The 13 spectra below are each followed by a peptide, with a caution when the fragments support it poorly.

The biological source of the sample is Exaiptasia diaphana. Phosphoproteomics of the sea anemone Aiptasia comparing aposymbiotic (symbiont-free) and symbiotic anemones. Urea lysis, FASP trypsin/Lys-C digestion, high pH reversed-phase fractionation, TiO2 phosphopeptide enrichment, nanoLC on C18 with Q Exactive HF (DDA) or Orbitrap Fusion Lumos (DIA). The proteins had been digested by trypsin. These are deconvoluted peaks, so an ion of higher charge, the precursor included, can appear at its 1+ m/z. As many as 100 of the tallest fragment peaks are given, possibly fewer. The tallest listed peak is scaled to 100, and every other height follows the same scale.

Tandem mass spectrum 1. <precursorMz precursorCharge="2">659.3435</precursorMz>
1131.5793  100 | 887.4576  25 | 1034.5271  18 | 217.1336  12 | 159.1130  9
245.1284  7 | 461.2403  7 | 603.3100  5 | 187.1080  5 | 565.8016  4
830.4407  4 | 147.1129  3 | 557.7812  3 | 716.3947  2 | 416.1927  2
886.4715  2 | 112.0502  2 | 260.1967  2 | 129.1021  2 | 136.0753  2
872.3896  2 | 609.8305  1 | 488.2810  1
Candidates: {"SVPFGNIN(+0.98)NNLK": "probable, 85%", "SVPFGNINNN(+0.98)LK": "outside chance, 5%", "SVPFGNINN(+0.98)NLK": "outside chance, 5%"}
Fragment ions for the leading candidate: 129.1021 = y1-H2O; 147.1129 = y1; 159.1130 = a2; 187.1080 = b2; 217.1336 = internal-PF-CO; 245.1284 = internal-PF; 260.1967 = y2; 416.1927 = internal-PFGN; 488.2810 = y4; 557.7812 = y10-NH3++; 603.3100 = y5; 716.3947 = y6; 830.4407 = y7; 887.4576 = y8; 1034.5271 = y9; 1131.5793 = y10

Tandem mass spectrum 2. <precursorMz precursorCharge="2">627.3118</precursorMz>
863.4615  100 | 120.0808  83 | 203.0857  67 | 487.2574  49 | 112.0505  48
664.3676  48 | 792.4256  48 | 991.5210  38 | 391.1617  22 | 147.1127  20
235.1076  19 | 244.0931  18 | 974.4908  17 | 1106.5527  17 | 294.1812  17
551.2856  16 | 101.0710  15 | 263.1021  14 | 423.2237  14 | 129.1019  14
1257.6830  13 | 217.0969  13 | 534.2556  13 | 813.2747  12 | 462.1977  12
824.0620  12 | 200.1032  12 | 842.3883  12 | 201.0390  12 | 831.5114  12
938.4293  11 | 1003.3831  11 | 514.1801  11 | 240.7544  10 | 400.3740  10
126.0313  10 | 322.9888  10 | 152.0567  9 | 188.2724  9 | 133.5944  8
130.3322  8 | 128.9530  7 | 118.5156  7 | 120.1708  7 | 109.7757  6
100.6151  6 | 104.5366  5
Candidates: {"FDQAQIQEFK": "secure, 99%"}
Fragment ions: 101.0710 = immonium Q; 120.0808 = immonium F; 129.1019 = y1-H2O; 147.1127 = y1; 200.1032 = internal-QA; 235.1076 = a2; 244.0931 = internal-DQ; 263.1021 = b2; 294.1812 = y2; 391.1617 = b3; 423.2237 = y3; 462.1977 = b4; 487.2574 = y8-H2O++; 534.2556 = y4-NH3; 551.2856 = y4; 664.3676 = y5; 792.4256 = y6; 863.4615 = y7; 974.4908 = y8-NH3; 991.5210 = y8; 1106.5527 = y9

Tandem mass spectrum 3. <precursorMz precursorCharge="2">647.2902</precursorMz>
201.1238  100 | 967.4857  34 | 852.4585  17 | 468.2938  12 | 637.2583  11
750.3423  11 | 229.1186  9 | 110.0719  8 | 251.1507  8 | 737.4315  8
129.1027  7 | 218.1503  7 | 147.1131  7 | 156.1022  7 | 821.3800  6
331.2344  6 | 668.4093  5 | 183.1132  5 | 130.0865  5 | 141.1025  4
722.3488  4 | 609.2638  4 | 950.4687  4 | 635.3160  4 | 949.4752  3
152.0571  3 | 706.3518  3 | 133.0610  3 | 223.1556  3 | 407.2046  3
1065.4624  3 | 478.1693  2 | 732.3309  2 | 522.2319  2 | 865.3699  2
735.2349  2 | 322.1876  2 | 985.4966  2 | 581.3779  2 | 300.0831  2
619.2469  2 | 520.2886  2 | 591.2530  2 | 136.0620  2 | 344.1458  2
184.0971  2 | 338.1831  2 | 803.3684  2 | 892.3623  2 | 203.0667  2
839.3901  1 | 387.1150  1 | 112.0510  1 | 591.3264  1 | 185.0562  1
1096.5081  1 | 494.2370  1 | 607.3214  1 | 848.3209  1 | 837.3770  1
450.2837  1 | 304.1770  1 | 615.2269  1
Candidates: {"DIDDS(+79.97)SLHLAK": "probable, 95%"}
Fragment ions: 110.0719 = immonium H; 129.1027 = y1-H2O; 130.0865 = y1-NH3; 147.1131 = y1; 201.1238 = a2; 218.1503 = y2; 223.1556 = internal-LH-CO; 229.1186 = b2; 251.1507 = internal-LH; 322.1876 = internal-HLA; 331.2344 = y3; 338.1831 = internal-SLH; 344.1458 = b3; 450.2837 = y4-H2O; 468.2938 = y4; 581.3779 = y5; 615.2269 = b6-H3PO4; 668.4093 = y6; 737.4315 = y7-H3PO4; 852.4585 = y8-H3PO4; 865.3699 = b8-H3PO4; 967.4857 = y9-H3PO4; 1065.4624 = y9

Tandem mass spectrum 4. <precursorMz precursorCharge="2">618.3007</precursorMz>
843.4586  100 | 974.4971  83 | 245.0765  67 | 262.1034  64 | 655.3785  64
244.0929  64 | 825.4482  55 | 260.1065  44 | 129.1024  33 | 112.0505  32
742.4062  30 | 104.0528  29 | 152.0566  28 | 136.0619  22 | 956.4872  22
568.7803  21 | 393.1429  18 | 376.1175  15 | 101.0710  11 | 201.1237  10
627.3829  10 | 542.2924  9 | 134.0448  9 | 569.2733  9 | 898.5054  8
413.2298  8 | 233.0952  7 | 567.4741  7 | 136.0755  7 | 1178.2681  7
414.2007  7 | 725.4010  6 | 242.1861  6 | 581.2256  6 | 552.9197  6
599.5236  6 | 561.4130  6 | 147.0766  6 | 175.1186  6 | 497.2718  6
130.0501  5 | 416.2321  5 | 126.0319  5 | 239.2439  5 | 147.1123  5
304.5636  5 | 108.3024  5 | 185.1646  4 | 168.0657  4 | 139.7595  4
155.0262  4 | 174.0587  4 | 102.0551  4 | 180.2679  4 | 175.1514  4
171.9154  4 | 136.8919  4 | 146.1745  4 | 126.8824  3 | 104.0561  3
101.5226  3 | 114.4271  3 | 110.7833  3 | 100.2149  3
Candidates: {"KLDGQISTMQD": "secure, 99%"}
Fragment ions: 101.0710 = immonium Q; 104.0528 = immonium M; 134.0448 = y1; 201.1237 = internal-IS; 233.0952 = internal-TM; 242.1861 = b2; 244.0929 = y2-H2O; 245.0765 = y2-NH3; 260.1065 = internal-MQ; 262.1034 = y2; 376.1175 = y3-NH3; 393.1429 = y3; 413.2298 = b8-H2O++; 414.2007 = internal-LDGQ; 542.2924 = b5; 581.2256 = y5; 627.3829 = a6; 655.3785 = b6; 742.4062 = b7; 825.4482 = b8-H2O; 843.4586 = b8; 956.4872 = b9-H2O; 974.4971 = b9

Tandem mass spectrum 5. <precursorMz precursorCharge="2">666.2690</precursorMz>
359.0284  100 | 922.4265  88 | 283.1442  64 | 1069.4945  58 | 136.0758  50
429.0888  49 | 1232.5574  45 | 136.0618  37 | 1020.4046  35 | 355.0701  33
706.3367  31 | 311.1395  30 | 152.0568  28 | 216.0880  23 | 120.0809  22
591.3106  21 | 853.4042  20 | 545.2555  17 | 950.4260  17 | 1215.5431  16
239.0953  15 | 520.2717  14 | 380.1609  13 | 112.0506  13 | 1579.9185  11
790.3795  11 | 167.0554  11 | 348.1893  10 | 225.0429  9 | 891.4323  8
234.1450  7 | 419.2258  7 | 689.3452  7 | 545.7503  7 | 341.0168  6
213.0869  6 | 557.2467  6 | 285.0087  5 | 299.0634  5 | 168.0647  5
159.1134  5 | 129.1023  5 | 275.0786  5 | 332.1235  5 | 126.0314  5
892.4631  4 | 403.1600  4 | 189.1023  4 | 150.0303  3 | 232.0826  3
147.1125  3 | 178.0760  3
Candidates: {"YFS(+79.97)FDATANSK picked at isotope +1": "probable, 90%"}
Fragment ions: 120.0809 = immonium F; 129.1023 = y1-H2O; 136.0758 = immonium Y; 147.1125 = y1; 234.1450 = y2; 283.1442 = a2; 311.1395 = b2; 348.1893 = y3; 380.1609 = b3-H3PO4; 419.2258 = y4; 520.2717 = y5; 591.3106 = y6; 706.3367 = y7; 853.4042 = y8; 922.4265 = y9-H3PO4; 1020.4046 = y9; 1069.4945 = y10-H3PO4

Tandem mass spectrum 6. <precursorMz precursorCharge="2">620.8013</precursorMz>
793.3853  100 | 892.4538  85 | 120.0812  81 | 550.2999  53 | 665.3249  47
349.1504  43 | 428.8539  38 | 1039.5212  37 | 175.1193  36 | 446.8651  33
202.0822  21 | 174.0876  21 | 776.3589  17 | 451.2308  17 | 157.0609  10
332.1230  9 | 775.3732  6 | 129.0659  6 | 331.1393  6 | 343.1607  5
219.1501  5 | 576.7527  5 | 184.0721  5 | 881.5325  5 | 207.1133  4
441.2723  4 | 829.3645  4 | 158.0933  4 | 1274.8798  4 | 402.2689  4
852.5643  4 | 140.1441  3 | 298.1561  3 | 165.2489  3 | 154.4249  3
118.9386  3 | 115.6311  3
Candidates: {"NSFVQDVFER": "secure, 99%"}
Fragment ions: 120.0812 = immonium F; 158.0933 = y1-NH3; 174.0876 = a2; 175.1193 = y1; 184.0721 = b2-H2O; 202.0822 = b2; 331.1393 = b3-H2O; 332.1230 = b3-NH3; 343.1607 = internal-VQD; 349.1504 = b3; 451.2308 = y3; 550.2999 = y4; 665.3249 = y5; 775.3732 = y6-H2O; 776.3589 = y6-NH3; 793.3853 = y6; 892.4538 = y7; 1039.5212 = y8

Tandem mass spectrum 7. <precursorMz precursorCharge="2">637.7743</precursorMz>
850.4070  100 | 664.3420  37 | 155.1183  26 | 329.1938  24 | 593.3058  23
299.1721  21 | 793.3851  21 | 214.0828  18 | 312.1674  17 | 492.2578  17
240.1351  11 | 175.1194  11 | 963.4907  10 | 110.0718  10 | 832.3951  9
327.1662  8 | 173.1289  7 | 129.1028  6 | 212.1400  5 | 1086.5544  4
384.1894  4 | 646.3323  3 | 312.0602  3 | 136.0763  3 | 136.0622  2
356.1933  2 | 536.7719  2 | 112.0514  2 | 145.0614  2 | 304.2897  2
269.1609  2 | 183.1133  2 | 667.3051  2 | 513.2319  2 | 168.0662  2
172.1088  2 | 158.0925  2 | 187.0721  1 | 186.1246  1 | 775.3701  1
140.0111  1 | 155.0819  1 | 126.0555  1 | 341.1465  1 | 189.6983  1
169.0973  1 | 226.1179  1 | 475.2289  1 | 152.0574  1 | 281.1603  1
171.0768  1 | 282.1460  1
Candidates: {"SGS(+79.97)IGEATYPGR": "secure, 98%"}
Fragment ions: 136.0763 = immonium Y; 145.0614 = b2; 155.0819 = internal-PG; 158.0925 = y1-NH3; 175.1194 = y1; 187.0721 = internal-GE; 214.0828 = b3-H3PO4; 312.0602 = b3; 312.1674 = y3-NH3; 327.1662 = b4-H3PO4; 329.1938 = y3; 384.1894 = b5-H3PO4; 475.2289 = y4-NH3; 492.2578 = y4; 513.2319 = b6-H3PO4; 593.3058 = y5; 646.3323 = y6-H2O; 664.3420 = y6; 775.3701 = y7-H2O; 793.3851 = y7; 832.3951 = y8-H2O; 850.4070 = y8; 963.4907 = y9

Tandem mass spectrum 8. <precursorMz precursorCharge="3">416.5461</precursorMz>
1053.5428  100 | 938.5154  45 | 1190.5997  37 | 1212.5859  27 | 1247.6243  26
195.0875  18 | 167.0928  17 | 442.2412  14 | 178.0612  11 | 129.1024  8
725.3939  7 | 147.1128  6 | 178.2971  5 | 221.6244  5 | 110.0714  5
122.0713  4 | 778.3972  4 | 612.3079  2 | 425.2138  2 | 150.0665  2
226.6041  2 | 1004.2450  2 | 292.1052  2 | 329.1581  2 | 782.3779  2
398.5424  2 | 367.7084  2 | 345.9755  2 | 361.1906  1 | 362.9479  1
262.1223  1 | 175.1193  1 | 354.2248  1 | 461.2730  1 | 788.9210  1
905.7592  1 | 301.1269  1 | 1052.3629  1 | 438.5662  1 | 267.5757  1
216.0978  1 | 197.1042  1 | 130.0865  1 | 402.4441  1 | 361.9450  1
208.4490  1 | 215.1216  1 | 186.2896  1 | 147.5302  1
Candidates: {"GHDGRP(+15.99)GIP(+15.99)GPR": "favoured, 65%"}
Fragment ions: 110.0714 = immonium H; 167.0928 = a2; 175.1193 = y1; 195.0875 = b2; 221.6244 = y4++; 262.1223 = b5++; 292.1052 = b3-H2O; 329.1581 = internal-DGR; 425.2138 = y4-NH3; 442.2412 = y4; 725.3939 = y7; 938.5154 = y9; 1053.5428 = y10; 1190.5997 = y11; 1247.6243 = prec

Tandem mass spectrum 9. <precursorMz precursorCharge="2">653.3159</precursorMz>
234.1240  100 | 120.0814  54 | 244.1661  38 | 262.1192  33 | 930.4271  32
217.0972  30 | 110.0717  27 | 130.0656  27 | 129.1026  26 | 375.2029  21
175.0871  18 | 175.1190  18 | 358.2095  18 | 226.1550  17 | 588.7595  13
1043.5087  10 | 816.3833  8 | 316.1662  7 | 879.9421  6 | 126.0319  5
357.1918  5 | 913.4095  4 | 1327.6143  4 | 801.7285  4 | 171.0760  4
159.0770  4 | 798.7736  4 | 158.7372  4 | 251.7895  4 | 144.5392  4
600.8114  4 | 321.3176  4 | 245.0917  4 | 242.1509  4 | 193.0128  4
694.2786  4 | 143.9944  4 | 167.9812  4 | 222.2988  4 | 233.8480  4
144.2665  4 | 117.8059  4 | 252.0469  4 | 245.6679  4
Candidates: {"NFLNENNTNPK picked at isotope +1": "secure, 99%"}
Fragment ions: 120.0814 = immonium F; 129.1026 = y1-H2O; 226.1550 = y2-H2O; 234.1240 = a2; 244.1661 = y2; 245.0917 = b2-NH3; 262.1192 = b2; 357.1918 = b3-H2O; 358.2095 = y3; 375.2029 = b3; 816.3833 = y7; 913.4095 = y8-NH3; 930.4271 = y8; 1043.5087 = y9

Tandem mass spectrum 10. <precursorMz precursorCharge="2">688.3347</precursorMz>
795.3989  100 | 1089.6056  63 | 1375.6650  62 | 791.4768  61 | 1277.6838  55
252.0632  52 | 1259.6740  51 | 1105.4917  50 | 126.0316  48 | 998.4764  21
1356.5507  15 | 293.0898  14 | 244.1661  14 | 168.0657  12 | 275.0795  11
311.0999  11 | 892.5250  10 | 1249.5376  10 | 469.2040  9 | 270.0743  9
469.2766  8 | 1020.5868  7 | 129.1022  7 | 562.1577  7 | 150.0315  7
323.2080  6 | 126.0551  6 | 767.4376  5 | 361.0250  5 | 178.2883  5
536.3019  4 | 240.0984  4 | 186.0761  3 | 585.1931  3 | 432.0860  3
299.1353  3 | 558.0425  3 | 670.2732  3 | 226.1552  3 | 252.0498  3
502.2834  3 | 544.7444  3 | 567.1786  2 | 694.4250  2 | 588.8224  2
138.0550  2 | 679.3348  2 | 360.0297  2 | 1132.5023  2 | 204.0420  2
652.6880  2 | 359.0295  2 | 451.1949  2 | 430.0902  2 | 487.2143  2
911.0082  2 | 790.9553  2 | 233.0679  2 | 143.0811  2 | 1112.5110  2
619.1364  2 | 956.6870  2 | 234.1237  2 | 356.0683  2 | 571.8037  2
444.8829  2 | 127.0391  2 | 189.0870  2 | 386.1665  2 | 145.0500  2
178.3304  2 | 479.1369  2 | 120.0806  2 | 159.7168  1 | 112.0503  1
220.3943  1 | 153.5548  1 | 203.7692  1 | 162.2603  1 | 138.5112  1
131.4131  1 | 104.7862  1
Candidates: {"TSS(+79.97)QTPPKPQPK": "probable, 90%", "TS(+79.97)SQTPPKPQPK": "outside chance, 5%"}
Fragment ions for the leading candidate: 129.1022 = y1-H2O; 189.0870 = b2; 226.1552 = y2-H2O; 244.1661 = y2; 323.2080 = internal-PPK; 386.1665 = b4-H3PO4; 469.2766 = y4; 487.2143 = b5-H3PO4; 502.2834 = y9-NH3++; 567.1786 = b5-H2O; 585.1931 = b5; 588.8224 = y11-H3PO4++; 679.3348 = prec-H2O++; 694.4250 = y6; 791.4768 = y7; 892.5250 = y8; 1020.5868 = y9; 1089.6056 = y10-H3PO4; 1132.5023 = b10; 1375.6650 = prec

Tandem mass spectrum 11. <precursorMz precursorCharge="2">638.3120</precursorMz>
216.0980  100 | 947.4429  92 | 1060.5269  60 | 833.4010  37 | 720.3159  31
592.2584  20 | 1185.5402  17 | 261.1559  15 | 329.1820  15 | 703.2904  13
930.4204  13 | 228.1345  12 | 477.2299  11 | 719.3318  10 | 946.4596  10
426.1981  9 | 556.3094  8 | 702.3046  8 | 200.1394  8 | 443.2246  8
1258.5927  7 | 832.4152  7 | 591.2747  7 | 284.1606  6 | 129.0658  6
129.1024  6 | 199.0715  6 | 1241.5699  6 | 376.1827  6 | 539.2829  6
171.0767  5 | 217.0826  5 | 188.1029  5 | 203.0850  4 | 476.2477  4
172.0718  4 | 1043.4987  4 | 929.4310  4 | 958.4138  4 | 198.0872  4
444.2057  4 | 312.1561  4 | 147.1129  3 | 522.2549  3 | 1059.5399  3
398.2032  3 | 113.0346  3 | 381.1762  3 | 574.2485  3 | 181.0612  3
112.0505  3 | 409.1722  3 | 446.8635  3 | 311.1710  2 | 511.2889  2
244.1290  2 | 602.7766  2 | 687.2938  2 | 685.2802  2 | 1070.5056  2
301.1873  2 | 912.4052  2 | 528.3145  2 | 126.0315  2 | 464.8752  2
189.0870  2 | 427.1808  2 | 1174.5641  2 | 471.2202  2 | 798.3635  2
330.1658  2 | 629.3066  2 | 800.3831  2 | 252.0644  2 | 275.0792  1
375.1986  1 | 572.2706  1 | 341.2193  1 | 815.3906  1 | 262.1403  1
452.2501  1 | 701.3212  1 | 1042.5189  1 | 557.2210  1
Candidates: {"TNINLQDTN(+0.98)NK": "favoured, 80%", "TNINLQDTNN(+0.98)K": "outside chance, 15%"}
Fragment ions for the leading candidate: 129.1024 = y1-H2O; 147.1129 = y1; 188.1029 = a2; 189.0870 = internal-DT-CO; 198.0872 = b2-H2O; 199.0715 = b2-NH3; 200.1394 = internal-NI-CO; 216.0980 = b2; 217.0826 = internal-DT; 228.1345 = internal-NI; 244.1290 = y2-NH3; 261.1559 = y2; 301.1873 = a3; 311.1710 = b3-H2O; 312.1561 = b3-NH3; 329.1820 = b3; 341.2193 = internal-INL; 376.1827 = y3; 426.1981 = b4-NH3; 443.2246 = b4; 471.2202 = internal-NLQD; 477.2299 = y4; 522.2549 = y9-NH3++; 528.3145 = a5; 539.2829 = b5-NH3; 556.3094 = b5; 574.2485 = y5-H2O; 592.2584 = y5; 629.3066 = prec-H2O++; 702.3046 = y6-H2O; 703.2904 = y6-NH3; 720.3159 = y6; 815.3906 = y7-H2O; 833.4010 = y7; 929.4310 = y8-H2O; 930.4204 = y8-NH3; 947.4429 = y8; 1042.5189 = y9-H2O; 1043.4987 = y9-NH3; 1060.5269 = y9; 1174.5641 = y10

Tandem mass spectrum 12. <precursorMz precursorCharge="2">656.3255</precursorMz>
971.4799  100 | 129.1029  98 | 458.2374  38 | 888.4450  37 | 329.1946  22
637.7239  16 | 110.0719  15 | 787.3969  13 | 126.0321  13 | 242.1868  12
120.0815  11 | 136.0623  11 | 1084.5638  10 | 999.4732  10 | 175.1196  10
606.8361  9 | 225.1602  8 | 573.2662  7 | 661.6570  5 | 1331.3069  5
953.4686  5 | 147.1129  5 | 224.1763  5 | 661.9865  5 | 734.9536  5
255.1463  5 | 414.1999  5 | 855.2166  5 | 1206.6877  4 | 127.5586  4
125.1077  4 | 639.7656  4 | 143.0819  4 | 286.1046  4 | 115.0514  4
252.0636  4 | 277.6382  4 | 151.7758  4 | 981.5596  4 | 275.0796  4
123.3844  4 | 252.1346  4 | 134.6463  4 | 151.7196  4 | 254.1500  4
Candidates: {"KIT(+79.97)TTIDEGPR picked at isotope +1": "probable, 95%"}
Fragment ions: 175.1196 = y1; 224.1763 = b2-H2O; 225.1602 = b2-NH3; 242.1868 = b2; 255.1463 = y2-NH3; 329.1946 = y3; 458.2374 = y4; 573.2662 = y5; 606.8361 = prec-H3PO4++; 787.3969 = y7; 888.4450 = y8; 971.4799 = y9-H3PO4; 1084.5638 = y10-H3PO4

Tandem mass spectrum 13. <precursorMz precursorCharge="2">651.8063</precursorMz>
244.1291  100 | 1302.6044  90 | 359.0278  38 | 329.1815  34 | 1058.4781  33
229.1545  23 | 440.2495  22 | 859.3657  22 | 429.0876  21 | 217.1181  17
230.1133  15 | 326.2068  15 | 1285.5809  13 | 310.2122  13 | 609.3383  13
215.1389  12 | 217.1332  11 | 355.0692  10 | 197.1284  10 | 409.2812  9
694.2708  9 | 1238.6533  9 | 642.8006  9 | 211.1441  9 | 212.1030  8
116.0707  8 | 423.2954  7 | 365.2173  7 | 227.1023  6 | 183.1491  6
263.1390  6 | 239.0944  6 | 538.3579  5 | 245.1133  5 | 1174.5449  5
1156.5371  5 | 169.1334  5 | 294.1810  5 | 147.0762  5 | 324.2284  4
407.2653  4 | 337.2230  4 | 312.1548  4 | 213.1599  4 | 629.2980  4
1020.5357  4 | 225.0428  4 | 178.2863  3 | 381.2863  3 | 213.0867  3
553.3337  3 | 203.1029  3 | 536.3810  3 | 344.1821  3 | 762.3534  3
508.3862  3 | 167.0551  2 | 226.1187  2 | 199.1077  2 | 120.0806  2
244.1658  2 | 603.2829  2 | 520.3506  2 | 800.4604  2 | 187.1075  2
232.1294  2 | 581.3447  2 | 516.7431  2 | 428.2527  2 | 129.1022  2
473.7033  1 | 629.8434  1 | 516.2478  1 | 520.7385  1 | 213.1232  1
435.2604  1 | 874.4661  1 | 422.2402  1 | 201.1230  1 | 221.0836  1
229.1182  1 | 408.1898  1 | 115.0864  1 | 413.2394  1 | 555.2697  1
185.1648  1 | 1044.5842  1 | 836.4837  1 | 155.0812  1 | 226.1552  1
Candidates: unassigned